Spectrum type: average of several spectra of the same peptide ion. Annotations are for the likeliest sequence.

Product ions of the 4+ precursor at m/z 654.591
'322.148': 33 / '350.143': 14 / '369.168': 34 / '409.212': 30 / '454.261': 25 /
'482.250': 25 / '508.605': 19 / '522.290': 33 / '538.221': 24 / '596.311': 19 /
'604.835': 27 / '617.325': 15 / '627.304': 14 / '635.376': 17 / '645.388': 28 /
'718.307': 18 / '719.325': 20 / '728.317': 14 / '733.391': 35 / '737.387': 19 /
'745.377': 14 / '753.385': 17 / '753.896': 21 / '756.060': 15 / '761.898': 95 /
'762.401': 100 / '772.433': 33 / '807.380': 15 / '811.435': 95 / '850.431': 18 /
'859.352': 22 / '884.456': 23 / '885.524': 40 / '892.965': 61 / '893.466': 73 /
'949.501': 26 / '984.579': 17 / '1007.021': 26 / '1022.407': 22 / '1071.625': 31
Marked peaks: 322.148 (a2), 350.143 (b2), 369.168 (int(GPVD)), 409.212 (y3), 522.290 (y4), 596.311 (y10-NH3^2), 604.835 (y10^2), 635.376 (y5), 718.307 (b6), 733.391 (y13^2), 753.385 (y14-NH3^2), 753.896 (y14-NH3^2 M+1), 756.060 (y21^3), 761.898 (y14^2), 762.401 (y14^2 M+1), 772.433 (y6), 811.435 (y15^2), 884.456 (y16-NH3^2), 885.524 (y7), 892.965 (y16^2), 893.466 (y16^2 M+1), 949.501 (y17^2), 984.579 (y8), 1007.021 (y18^2), 1071.625 (y9)
Top hit: YWGPVDIYVGGAEHSVLHLLYAR - almost certain, 99%
Backbone bonds with an ion: 15 of 22
Order not shown by the fragments: Y1-W2, G3-V5, G11-E13, Y21-R23

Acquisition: Material from Zea mays was analysed. Acquired with CID fragmentation.